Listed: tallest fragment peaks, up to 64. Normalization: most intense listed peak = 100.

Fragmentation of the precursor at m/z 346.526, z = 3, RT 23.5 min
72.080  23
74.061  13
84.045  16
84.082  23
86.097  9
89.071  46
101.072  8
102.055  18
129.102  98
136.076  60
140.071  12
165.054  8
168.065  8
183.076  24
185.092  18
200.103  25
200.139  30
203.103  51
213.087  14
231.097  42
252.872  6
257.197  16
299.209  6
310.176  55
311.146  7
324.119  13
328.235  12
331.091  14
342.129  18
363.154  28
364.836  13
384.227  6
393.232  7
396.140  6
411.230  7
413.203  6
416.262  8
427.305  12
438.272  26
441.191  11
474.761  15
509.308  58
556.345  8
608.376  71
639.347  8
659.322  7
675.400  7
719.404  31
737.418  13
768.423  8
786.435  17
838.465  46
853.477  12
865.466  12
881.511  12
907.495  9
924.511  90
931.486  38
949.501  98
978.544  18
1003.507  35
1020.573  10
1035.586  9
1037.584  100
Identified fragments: 310.176 is y2; 438.272 is y3; 509.308 is y4; 608.376 is y5; 737.418 is y6; 838.465 is y7; 200.103 is b2; 719.404 is y6-H2O; 949.501 is y8-NH3; 474.761 is y8-H2O++; 183.076 is b2-NH3; 299.209 is internal VAK; 328.235 is internal AKK; 427.305 is internal VAKK; 72.080 is V immonium; 74.061 is T immonium; 84.045 is E-H2O immonium; 84.082 is K-NH3 immonium; 101.072 is Q immonium; 102.055 is E immonium; 136.076 is Y immonium
Top hit: AQTEVAKKY
Probability correct: 99%
Modified residues: none
Share of listed intensity explained: 42%
Cleavages seen: 6 of 8
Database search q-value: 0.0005
Protein: Mitochondrial import receptor subunit TOM70 (TOMM70, O94826)
Residues: 593-601
Organism: Homo sapiens

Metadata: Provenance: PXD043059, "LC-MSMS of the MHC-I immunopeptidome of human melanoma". Sample source (organism): Homo sapiens. Sample conditions: extract: MHC class I immunoprecipitated peptides. No digest: the peptides were measured without adding a protease. Acquisition was done on orbitrap.